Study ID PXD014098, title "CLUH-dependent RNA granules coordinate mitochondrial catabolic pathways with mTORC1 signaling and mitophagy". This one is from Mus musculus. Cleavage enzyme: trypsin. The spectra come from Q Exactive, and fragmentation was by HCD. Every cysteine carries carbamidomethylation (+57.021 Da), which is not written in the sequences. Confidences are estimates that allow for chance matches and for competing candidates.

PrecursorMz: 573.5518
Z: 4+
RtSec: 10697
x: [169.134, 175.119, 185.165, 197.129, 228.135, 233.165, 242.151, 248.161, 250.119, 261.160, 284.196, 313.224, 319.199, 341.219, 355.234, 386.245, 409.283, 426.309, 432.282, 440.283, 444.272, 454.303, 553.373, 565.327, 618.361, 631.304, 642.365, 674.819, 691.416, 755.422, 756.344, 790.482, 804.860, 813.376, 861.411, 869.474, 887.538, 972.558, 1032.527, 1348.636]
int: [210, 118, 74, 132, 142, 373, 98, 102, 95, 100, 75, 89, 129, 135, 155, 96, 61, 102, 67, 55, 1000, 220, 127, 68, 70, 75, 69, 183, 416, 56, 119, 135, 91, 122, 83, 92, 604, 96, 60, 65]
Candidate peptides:
1. VAGLLVLNYSNDYNHWLATK (prob. 99%)
Calculated mass: 2290.1746 Da; Error: +1.5 ppm; Cleavages seen: 15 of 19; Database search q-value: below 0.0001; Species: Mus musculus; Observed mass: 2290.178 Da; Order not fixed by the main ion series: V1-G3, N11-D12, T19-K20
What each peak is:
ion	m/z
b3	228.135
int. AGL	242.151
y2	248.161
int. GLL	284.196
a4	313.224
y3	319.199
b4	341.219
int. AGLL	355.234
a5	426.309
y4	432.282
b5	454.303
b6	553.373
y5	618.361
y10(2+)	631.304
y11(2+)	674.819
y6	755.422
y12(2+)	756.344
y13-17(2+)	804.860
y13(2+)	813.376
y14-17(2+)	861.411
y7	869.474
y8	1032.527
y11	1348.636